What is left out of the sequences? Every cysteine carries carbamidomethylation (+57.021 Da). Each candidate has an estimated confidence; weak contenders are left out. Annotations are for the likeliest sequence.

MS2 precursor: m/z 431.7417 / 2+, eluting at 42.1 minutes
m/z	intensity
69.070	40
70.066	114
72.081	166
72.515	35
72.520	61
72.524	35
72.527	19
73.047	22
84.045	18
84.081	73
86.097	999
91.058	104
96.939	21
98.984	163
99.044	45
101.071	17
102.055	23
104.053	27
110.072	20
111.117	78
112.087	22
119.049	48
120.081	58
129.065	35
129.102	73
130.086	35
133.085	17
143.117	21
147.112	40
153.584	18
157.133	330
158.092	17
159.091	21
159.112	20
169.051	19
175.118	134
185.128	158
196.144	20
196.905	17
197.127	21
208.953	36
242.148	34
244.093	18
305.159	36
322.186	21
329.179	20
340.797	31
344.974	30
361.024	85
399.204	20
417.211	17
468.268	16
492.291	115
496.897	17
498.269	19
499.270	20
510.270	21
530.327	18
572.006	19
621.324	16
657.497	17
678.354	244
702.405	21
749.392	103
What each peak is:
* 175.118 = y1
* 322.186 = y2
* 492.291 = y4
* 678.354 = y6
* 749.392 = y7
* 185.128 = b2
* 242.148 = b3
* 158.092 = y1-NH3
* 305.159 = y2-NH3
* 157.133 = a2
* 101.071 = AG-CO internal
* 129.065 = AG internal
* 244.093 = GEG internal
* 84.045 = imm(E-H2O)
* 86.097 = imm(L/I)
* 102.055 = imm(E)
* 112.087 = imm(R-NH3)
* 120.081 = imm(F)
Proposed peptides:
1. LAGEGLFR	0.99
Mods: none; Elemental formula: C39H63N11O11; Backbone bonds with an ion: 6 of 7; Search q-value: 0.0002; Protein match: Small ribosomal subunit protein bS21 (rpsU, A0A0K2GJ41); Residues: 21-28; Measured neutral mass: 861.469 Da; Order taken from the database: G5-L6

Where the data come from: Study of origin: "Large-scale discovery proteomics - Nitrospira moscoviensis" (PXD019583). The sample is from Nitrospira moscoviensis. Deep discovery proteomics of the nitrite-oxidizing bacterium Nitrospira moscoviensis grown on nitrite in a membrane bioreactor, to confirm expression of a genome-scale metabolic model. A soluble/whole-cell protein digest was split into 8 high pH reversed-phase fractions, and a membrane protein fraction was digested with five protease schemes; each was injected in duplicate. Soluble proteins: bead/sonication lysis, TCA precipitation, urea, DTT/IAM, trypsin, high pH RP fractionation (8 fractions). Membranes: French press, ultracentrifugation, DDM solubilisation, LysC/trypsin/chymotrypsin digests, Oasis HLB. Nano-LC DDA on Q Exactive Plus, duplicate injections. Sample details: run type: fraction series; strain: M-1; genome: NZ_CP011801.1; material: cells; medium: NOB mineral salts medium with nitrite; setting: membrane bioreactor, steady state; extract: soluble protein fraction, high pH reversed-phase fractionated; fraction: high pH fraction 5. Proteolysis was carried out with trypsin.